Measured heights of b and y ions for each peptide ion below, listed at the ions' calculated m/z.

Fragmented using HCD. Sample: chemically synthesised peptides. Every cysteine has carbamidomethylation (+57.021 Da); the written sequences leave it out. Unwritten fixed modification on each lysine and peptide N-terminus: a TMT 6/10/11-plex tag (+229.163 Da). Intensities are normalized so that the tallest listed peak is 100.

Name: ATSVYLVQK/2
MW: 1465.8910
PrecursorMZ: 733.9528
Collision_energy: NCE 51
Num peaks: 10
301.21 58 b1
376.28 19 y1
402.26 51 b2
489.29 100 b3
504.33 11 y2
588.36 50 b4
603.40 4 y3
716.49 1 y4
751.42 21 b5
864.50 2 b6

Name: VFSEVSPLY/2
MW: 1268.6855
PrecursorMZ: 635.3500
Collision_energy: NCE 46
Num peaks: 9
182.08 7 y1
295.17 6 y2
329.24 41 b1
392.22 2 y3
476.31 32 b2
563.34 41 b3
692.38 100 b4
791.45 17 b5
878.48 9 b6

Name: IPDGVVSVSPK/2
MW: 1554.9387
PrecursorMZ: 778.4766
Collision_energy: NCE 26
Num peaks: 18
343.25 100 b1
376.28 3 y1
473.33 38 y2
555.33 34 b3
560.36 26 y3
607.35 15 y10^2
612.36 2 b4
659.43 6 y4
711.42 9 b5
746.46 17 y5
810.49 7 b6
845.53 13 y6
897.52 4 b7
944.60 1 y7
996.59 6 b8
1001.62 29 y8
1083.62 11 b9
1213.70 71 y10

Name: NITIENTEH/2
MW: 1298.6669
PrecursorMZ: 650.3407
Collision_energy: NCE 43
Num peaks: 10
156.08 100 y1
285.12 5 y2
344.21 41 b1
386.17 2 y3
457.30 34 b2
558.34 63 b3
671.43 24 b4
800.47 29 b5
914.51 13 b6
1015.56 2 b7

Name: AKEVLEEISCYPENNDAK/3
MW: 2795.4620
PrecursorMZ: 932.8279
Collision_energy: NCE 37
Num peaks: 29
301.21 7 b1
376.28 41 y1
394.26 11 b3^2
443.79 12 b4^2
447.31 44 y2
500.33 12 b5^2
508.76 10 y7^2
562.34 9 y3
564.86 35 b6^2
590.30 3 y8^2
629.38 100 b7^2
658.47 3 b2
676.38 10 y4
685.92 37 b8^2
729.43 24 b9^2
787.51 6 b3
790.43 17 y5
809.45 7 b10^2
886.58 7 b4
919.47 7 y6
999.66 4 b5
1016.52 53 y7
1128.70 9 b6
1179.58 7 y8
1257.75 14 b7
1339.61 3 y9
1370.83 6 b8
1426.65 5 y10
1457.86 4 b9

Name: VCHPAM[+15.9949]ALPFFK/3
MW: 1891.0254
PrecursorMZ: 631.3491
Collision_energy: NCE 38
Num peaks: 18
313.67 17 b3^2
329.24 4 b1
362.19 8 b4^2
376.28 20 y1
384.24 8 y4^2
397.71 50 b5^2
471.23 100 b6^2
489.27 13 b2
506.75 43 b7^2
523.34 29 y2
563.29 2 b8^2
626.33 50 b3
670.41 16 y3
767.47 75 y4
794.42 3 b5
880.55 4 y5
951.59 2 y6
1012.49 1 b7

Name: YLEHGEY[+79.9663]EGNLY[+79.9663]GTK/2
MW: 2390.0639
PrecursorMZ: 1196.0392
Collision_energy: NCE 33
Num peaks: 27
376.28 60 y1
393.23 67 b1
477.32 19 y2
506.32 56 b2
534.34 53 y3
635.36 100 b3
751.31 5 b10^2
772.42 60 b4
777.37 27 y4
807.86 3 b11^2
829.44 16 b5
878.86 12 y12^2
890.46 16 y5
958.48 24 b6
999.93 6 y14^2
1004.50 9 y6
1061.52 29 y7
1190.57 6 y8
1201.51 9 b7
1330.56 13 b8
1387.58 3 b9
1433.60 5 y9
1501.62 7 b10
1614.70 7 b11
1619.66 15 y11
1756.72 9 y12
1857.73 2 b12